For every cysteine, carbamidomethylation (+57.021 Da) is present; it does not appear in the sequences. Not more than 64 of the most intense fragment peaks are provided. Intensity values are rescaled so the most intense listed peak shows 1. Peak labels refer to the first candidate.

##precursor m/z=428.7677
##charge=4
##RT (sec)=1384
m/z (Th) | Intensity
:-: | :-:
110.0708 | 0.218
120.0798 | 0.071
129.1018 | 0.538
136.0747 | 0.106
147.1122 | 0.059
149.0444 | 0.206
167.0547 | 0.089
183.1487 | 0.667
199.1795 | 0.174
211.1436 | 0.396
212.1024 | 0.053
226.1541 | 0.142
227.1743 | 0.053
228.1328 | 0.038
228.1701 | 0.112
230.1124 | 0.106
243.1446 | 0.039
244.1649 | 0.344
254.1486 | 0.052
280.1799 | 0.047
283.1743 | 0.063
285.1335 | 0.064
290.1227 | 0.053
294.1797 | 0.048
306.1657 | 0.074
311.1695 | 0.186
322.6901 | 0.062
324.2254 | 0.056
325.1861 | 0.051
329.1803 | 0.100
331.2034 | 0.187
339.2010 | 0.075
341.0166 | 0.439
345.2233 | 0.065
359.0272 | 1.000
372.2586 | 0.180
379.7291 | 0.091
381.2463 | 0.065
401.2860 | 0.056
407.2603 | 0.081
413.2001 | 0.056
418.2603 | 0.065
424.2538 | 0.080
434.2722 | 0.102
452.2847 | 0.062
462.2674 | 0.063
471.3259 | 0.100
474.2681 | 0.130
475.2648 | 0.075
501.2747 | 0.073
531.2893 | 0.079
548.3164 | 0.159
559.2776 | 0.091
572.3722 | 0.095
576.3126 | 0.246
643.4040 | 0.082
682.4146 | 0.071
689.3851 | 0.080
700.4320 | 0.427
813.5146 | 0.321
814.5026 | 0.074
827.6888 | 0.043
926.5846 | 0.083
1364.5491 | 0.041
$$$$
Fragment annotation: [(147.1122, "y1+ +K"), (244.1649, "y2+ +P"), (372.2586, "y3+ +K"), (471.3259, "y4+ +V"), (572.3722, "y5+ +T"), (643.4040, "y6+ +A"), (700.4320, "y7+ +G"), (813.5146, "y8+ +L"), (407.2603, "y8++"), (228.1328, "b2+ +LN"), (576.3126, "b5+ +KYG"), (129.1018, "y1-H2O+"), (226.1541, "y2-H2O+"), (682.4146, "y7-H2O+"), (339.2010, "b3-NH3+"), (501.2747, "b4-H2O+"), (559.2776, "b5-NH3+"), (548.3164, "a5+"), (212.1024, "internal GAT-H2O"), (230.1124, "internal GAT"), (324.2254, "internal IPL"), (329.1803, "internal GATV"), (381.2463, "internal GIPL"), (452.2847, "internal PLLGA"), (462.2674, "internal KYGI"), (136.0747, "imm. Y")]
Candidates: {"LNKYGIPLLGATVKPK": "99%"}
PTMs: none
Formula: C81H138N20O20
Calculated monoisotopic mass: 1711.0396 Da
Error: +1.2 ppm
Explained intensity: 41%
Cleavages seen: 10 of 15
Protein: Ribulose bisphosphate carboxylase large chain (rbcL, Q9TK52)
Location: 166-181
Organism: Phaeodactylum tricornutum
Neutral mass: 1711.042 Da

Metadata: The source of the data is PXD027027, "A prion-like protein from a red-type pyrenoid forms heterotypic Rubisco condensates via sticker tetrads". The sample was obtained from Phaeodactylum tricornutum CCAP 1055/1. Mid-log cultures (optionally DSP-crosslinked) lysed with glass beads; soluble fraction immunoprecipitated with anti-Rubisco on Protein A resin; SDS elution, concentrated in blocking SDS gel, in-gel digestion; LC-MS/MS on Q Exactive. Recorded for this sample: strain: CCAP 1055/1; material: cells, soluble lysate fraction; extract: anti-Rubisco co-immunoprecipitation; treatment: DSP crosslinking. The proteins were cleaved with trypsin. The instrument was Q Exactive, and the fragmentation method was HCD.